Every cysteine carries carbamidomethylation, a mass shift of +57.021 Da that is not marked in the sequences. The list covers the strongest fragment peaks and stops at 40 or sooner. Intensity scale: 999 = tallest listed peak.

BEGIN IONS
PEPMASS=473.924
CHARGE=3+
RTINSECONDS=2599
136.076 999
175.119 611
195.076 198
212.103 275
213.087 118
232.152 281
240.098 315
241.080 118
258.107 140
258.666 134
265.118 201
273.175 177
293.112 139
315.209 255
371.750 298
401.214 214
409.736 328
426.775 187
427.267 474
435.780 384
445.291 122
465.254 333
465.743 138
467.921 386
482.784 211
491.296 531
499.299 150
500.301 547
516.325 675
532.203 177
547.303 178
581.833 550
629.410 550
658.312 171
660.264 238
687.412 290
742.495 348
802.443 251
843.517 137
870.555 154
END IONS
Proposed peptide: QEYEQLIAK(+28.03)NR (90%)
PTMs: dimethylation on K9; Chemical formula: C62H102N18O20; Monoisotopic mass: 1418.7518 Da; Intensity explained: 71%; Backbone bonds with an ion: 8 of 10; Source protein: Keratin, type I cytoskeletal 9 (KRT9, P35527); Residues: 328-338; Order taken from the database: Q1-E2, K9-N10
Peak identities: 136.076 immonium Y, 175.119 y1, 240.098 b2-H2O, 241.080 b2-NH3, 258.107 b2, 258.666 y4²⁺, 265.118 int EY-CO, 293.112 int EY, 315.209 y5²⁺, 371.750 y6²⁺, 427.267 y7-NH3²⁺, 435.780 y7²⁺, 445.291 y3, 467.921 parent-H2O³⁺, 491.296 y8-H2O²⁺, 499.299 y4-NH3, 500.301 y8²⁺, 516.325 y4, 532.203 b4-H2O, 581.833 y9²⁺, 629.410 y5, 660.264 b5-H2O, 742.495 y6, 870.555 y7

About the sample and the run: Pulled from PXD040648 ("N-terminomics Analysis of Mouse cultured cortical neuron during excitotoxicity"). Organism(s): Mus musculus. The study asks which neuronal proteins are proteolytically processed during glutamate-induced excitotoxicity, using N-terminomics (TAILS) on cultured mouse cortical neurons. Untreated neurons and neurons treated with 100 µM glutamate, with or without 20 µM calpeptin, for 30 or 240 min were differentially dimethyl-labelled and combined 1:1, in three biological replicates. These runs appear to be fractions of a calpeptin plus glutamate, 240 min, replicate 3 mix. Sample details: strain: C57BL/6; material: primary cortical neurons (embryonic, 7 days in vitro); medium: neurobasal medium with B27; extract: N-terminal peptide enrichment (TAILS); fraction: fraction 1. The peptides result from digestion with trypsin. Spectra were recorded on LTQ Orbitrap using HCD fragmentation.